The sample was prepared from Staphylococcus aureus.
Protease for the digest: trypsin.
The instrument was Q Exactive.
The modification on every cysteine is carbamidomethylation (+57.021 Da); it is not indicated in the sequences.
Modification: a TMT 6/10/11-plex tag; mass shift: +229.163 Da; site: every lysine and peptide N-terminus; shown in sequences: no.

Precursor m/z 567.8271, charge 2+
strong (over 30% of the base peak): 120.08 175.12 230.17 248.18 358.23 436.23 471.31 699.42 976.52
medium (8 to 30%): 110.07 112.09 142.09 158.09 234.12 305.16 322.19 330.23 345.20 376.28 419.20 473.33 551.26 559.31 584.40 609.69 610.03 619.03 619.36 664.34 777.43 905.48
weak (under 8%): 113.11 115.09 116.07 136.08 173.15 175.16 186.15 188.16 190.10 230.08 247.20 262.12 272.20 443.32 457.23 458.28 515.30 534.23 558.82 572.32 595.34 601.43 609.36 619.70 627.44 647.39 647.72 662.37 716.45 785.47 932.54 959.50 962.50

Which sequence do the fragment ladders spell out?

The 2+ precursor at m/z 567.8271 corresponds to a neutral mass of 1133.640 Da.

y ions in order from the C-terminus, measured from water plus a proton (19.018):
y1 175.12: +156.10 = R
y2 322.19: +147.07 = F
y3 436.23: +114.04 = N
y4 551.26: +115.03 = D
y5 664.34: +113.08 = L/I
y6 777.43: +113.09 = L/I
From the last y ion up to MH+: 357.22 = Q with the terminal +229.16

Take a proton (1.007) as the start and read the b series from the N-terminus:
b1 358.23: +357.22 = Q with the terminal +229.16
b2 471.31: +113.08 = L/I
b3 584.40: +113.09 = L/I
b4 699.42: +115.02 = D
(MH+ - H2O) less the final b ion: 417.22 = an unresolved gap

QLLDNFR is the matched peptide, and its calculated mass is 1133.640 Da. These steps cannot tell L from I.

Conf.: near certain
Ion assignments: y3 = 436.23 | b4 = 699.42 | intact tag = 230.17 | y1 = 175.12 | b1 = 358.23 | b2 = 471.31 | imm F = 120.08 | y6 = 777.43 | b3 = 584.40 | y1-NH3 = 158.09 | a1 = 330.23 | y3-NH3 = 419.20 | y2-NH3 = 305.16 | y5 = 664.34 | imm R-NH3 = 112.09 | y2 = 322.19 | y4 = 551.26 | int. NF-CO = 234.12 | p-NH3++ = 559.31 | a2 = 443.32 | int. NF = 262.12 | int. DN = 230.08 | y4-NH3 = 534.23 | p-H2O++ = 558.82